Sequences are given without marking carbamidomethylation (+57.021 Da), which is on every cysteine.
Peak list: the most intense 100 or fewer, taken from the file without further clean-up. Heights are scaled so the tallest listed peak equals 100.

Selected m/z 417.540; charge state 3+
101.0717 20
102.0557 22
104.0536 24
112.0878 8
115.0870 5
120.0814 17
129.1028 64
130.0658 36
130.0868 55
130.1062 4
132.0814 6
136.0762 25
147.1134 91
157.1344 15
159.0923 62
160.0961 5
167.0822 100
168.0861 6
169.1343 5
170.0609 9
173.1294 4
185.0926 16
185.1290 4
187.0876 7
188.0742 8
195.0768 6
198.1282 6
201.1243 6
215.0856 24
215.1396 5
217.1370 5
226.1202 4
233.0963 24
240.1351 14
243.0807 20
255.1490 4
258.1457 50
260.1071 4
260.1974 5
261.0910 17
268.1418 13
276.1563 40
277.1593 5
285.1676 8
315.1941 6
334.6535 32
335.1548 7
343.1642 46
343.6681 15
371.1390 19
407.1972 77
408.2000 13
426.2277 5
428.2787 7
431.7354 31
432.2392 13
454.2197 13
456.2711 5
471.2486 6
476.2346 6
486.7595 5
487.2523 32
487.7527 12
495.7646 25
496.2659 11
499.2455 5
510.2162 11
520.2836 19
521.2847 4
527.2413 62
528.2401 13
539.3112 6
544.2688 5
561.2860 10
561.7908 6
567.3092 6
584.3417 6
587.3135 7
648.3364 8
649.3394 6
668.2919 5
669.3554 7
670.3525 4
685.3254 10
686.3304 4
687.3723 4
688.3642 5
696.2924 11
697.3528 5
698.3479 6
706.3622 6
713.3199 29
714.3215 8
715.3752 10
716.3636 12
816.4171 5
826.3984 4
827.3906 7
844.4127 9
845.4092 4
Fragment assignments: 147.1134 y1+ +K; 276.1563 y2+ +E; 407.1972 y3+ +M; 520.2836 y4+ +I; 706.3622 y5+ +W; 431.7354 y6++ +R; 495.7646 y7++ +Q; 561.2860 y8++ +M; 261.0910 b2+ +EM; 844.4127 b6+; 129.1028 y1-H2O+; 130.0868 y1-NH3+; 258.1457 y2-H2O+; 486.7595 y7-H2O++; 487.2523 y7-NH3++; 243.0807 b2-H2O+; 371.1390 b3-H2O+; 527.2413 b4-H2O+; 713.3199 b5-H2O+; 826.3984 b6-H2O+; 827.3906 b6-NH3+; 102.0557 a1+; 233.0963 a2+; 816.4171 a6+; 260.1071 int MQ; 285.1676 int QR; 456.2711 int RWI; 471.2486 int QRW; 587.3135 int RWIM; 101.0717 immonium Q; 104.0536 immonium M; 112.0878 immonium R-NH3; 159.0923 immonium W; 130.1062 y1-H2O+ isotope; 160.0961 immonium W isotope; 277.1593 y2+ isotope; 408.2000 y3+ isotope; 432.2392 y6++ isotope; 487.7527 y7-NH3++ isotope; 496.2659 y7++ isotope; 521.2847 y4+ isotope; 528.2401 b4-H2O+ isotope; 561.7908 y8++ isotope; 714.3215 b5-H2O+ isotope; 845.4092 b6+ isotope
Proposed sequence: EMQRWIMEK
Conf.: 99%
Modifications: none
Theoretical neutral mass: 1249.5947 Da
Intensity explained: 61%
Protein: 45 kDa calcium-binding protein (SDF4, Q9BRK5)
Location: 122-130
Species: Homo sapiens
Observed mass: 1249.598 Da

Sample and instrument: Species sampled: Homo sapiens. Recorded for this sample: material: colorectal tissue, microdissected cells (FFPE); clinical group: adenoma. The peptides come from proteins digested with trypsin. Fragmentation technique: HCD.